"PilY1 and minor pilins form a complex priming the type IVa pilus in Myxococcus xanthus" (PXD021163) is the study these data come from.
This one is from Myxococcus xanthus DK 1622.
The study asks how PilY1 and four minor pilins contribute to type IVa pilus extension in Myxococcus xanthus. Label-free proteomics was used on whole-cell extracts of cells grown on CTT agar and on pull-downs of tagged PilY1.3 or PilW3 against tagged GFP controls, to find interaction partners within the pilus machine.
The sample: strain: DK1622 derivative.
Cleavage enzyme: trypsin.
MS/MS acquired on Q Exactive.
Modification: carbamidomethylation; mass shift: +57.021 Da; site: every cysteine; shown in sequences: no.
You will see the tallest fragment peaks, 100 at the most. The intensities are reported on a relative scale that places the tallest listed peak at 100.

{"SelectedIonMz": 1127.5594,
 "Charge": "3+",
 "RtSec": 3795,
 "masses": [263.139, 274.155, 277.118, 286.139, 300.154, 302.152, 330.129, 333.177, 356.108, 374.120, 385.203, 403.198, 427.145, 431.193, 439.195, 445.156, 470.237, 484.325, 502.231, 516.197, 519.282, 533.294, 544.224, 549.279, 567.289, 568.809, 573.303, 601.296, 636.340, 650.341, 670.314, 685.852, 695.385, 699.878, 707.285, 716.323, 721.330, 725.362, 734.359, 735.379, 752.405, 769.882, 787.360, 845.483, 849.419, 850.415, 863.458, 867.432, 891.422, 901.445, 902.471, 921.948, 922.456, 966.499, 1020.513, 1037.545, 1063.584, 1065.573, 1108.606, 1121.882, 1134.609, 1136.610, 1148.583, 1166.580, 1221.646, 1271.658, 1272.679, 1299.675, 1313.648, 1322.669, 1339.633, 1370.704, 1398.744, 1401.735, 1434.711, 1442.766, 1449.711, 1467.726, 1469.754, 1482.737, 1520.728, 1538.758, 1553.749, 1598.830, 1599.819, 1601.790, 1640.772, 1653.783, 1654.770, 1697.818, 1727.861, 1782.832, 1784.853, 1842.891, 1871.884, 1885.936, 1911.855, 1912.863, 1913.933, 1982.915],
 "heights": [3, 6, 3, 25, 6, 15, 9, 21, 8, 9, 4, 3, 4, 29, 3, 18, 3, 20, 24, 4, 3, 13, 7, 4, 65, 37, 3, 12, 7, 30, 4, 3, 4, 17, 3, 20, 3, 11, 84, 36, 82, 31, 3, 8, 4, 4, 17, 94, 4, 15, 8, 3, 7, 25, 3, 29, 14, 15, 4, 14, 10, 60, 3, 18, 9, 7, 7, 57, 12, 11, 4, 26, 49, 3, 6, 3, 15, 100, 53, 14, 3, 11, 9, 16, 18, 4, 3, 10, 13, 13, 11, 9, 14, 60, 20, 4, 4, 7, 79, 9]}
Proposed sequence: TLLRPTYGYAYVAEEDAPGFEAVN(+0.98)GKPHGEK
Reliability: 99%
Runners-up: n/a
Modified residues: deamidation on N24; Chemical formula: C153H226N38O49; Calculated mass: 3379.6361 Da; Precursor mass error: +6.0 ppm; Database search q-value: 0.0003; Order taken from the database: T1-R4, P5-Y7, G8-Y9, P18-G19, G29-K31
Peak labels: 263.139 is int YV, 277.118 is int FE, 286.139 is int AVN(+0.98), 300.154 is int VAE, 302.152 is int PGF, 330.129 is int AEE, 333.177 is y3, 356.108 is int EED-H2O, 374.120 is int EED, 431.193 is int PGFE, 445.156 is int AEED, 470.237 is y4, 484.325 is b4, 502.231 is int PGFEA, 533.294 is b9++, 549.279 is y5-H2O, 567.289 is y5, 568.809 is b10++, 601.296 is int PGFEAV, 650.341 is b11++, 695.385 is y6, 699.878 is b12++, 725.362 is y14-H2O++, 734.359 is y14++, 752.405 is y7, 769.882 is y15++, 845.483 is b7, 849.419 is y8-H2O, 850.415 is y8-NH3, 867.432 is y8, 921.948 is b16++, 966.499 is y9, 1020.513 is y10-NH3, 1037.545 is y10, 1065.573 is b9, 1121.882 is parent-NH3+++, 1136.610 is b10, 1148.583 is y11-H2O, 1166.580 is y11, 1299.675 is b11, 1313.648 is y12, 1398.744 is b12, 1449.711 is y14-H2O, 1467.726 is y14, 1538.758 is y15, 1598.830 is b14, 1653.783 is y16, 1727.861 is b15, 1782.832 is y17, 1842.891 is b16, 1885.936 is a17, 1911.855 is y18, 1912.863 is y18 13C, 1913.933 is b17, 1982.915 is y19